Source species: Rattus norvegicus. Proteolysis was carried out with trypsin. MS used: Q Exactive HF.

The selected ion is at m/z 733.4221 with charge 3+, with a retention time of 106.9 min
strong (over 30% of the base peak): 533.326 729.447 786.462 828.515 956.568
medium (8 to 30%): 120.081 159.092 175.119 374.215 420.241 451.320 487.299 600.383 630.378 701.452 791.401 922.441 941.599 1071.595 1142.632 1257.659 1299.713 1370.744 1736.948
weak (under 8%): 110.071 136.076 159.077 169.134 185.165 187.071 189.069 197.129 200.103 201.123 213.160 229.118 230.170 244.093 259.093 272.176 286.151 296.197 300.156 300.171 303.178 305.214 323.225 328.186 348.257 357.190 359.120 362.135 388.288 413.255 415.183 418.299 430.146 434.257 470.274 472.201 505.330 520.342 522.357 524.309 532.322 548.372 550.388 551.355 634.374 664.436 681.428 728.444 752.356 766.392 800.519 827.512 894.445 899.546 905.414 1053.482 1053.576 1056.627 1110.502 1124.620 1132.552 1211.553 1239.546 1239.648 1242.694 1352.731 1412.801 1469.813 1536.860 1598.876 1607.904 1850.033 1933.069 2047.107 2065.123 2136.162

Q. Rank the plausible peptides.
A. [+304.2071]-DIPVVIDADGLWLIAQR
Confidence: almost certain, 99%
Also possible: nothing close

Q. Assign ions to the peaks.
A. 159.08 = int DA-CO; 159.09 = imm(W); 169.13 = int PV-CO; 175.12 = y_1; 185.17 = int VI-CO; 187.07 = int DA; 197.13 = int PV; 200.10 = int AQ; 201.12 = int ID-CO; 213.16 = int VI; 229.12 = int ID; 244.09 = int ADG; 272.18 = int LW-CO; 286.15 = y_2-NH3; 296.20 = int PVV; 300.16 = int IDA; 300.17 = int LW; 303.18 = y_2; 305.21 = cleaved tag; 328.19 = int VID; 357.19 = y_3-NH3; 359.12 = int DADG; 374.22 = y_3; 413.26 = int LWL; 415.18 = int IDAD; 420.24 = b_1; 470.27 = y_4-NH3; 487.30 = y_4; 505.33 = a_2; 524.31 = int PVVID; 533.33 = b_2; 600.38 = y_5; 630.38 = b_3; 701.45 = a_4; 729.45 = b_4; 786.46 = y_6; 800.52 = a_5; 828.52 = b_5; 899.55 = y_7; 941.60 = b_6; 956.57 = y_8; 1053.58 = y_9-H2O; 1056.63 = b_7; 1071.60 = y_9; 1124.62 = y_10-H2O; 1142.63 = y_10; 1239.65 = y_11-H2O; 1242.69 = b_9; 1257.66 = y_11; 1299.71 = b_10; 1352.73 = y_12-H2O; 1370.74 = y_12; 1412.80 = b_11; 1469.81 = y_13; 1598.88 = b_12

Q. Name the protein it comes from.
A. ATP-dependent (S)-NAD(P)H-hydrate dehydratase (Naxd, D4AAT7), residues 171 to 187.